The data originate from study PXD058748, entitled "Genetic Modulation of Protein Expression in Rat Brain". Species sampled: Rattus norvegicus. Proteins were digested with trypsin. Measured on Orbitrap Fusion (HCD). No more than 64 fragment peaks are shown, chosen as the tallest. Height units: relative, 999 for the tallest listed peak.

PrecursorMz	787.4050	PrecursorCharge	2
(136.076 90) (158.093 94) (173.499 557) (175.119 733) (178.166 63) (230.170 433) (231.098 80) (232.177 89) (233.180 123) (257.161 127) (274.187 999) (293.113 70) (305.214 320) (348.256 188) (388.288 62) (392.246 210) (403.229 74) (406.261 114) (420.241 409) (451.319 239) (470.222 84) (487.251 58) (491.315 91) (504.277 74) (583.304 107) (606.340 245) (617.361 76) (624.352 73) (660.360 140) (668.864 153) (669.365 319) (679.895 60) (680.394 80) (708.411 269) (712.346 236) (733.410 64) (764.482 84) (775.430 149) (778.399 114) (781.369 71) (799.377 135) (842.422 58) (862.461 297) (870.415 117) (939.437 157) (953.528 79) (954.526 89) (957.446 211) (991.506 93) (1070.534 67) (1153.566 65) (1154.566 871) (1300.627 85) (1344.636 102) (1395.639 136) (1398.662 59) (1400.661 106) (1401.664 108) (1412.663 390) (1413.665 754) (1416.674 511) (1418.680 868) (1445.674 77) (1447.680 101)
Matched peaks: 175.12 -> y1 +R, 274.19 -> y2 +V, 403.23 -> y3 +E, 504.28 -> y4 +T, 617.36 -> y5 +L, 775.43 -> y7 +AS, 862.46 -> y8 +S, 991.51 -> y9 +E, 1154.57 -> y10 +Y, 420.24 -> b1 +[TMTpro]-D, 583.30 -> b2 +Y, 712.35 -> b3 +E, 799.38 -> b4 +S, 870.42 -> b5 +A, 957.45 -> b6 +S, 1070.53 -> b7 +L, 1300.63 -> b9 +TE, 158.09 -> y1-NH3, 257.16 -> y2-NH3, 487.25 -> y4-NH3, 781.37 -> b4-H2O, 939.44 -> b6-H2O, 1153.57 -> b8-H2O, 392.25 -> a1, 842.42 -> a5, 778.40 -> prec-H2O++, 231.10 -> int. TE, 293.11 -> int. YE, 136.08 -> immonium Y, 305.21 -> intact tag
Best candidate: [TMTpro]-DYESASLTEVR (99%)
Mods: a TMTpro tag on the N-terminus
Calculated mass: 1572.7956 Da
Mass error: -0.1 ppm
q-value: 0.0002
Protein match: Actinin alpha 2 (Actn2, A0A8I6ARF4)
Protein positions: 502-512
Taxon: Rattus norvegicus
Neutral mass: 1572.795 Da
Residues whose order the peaks leave open: none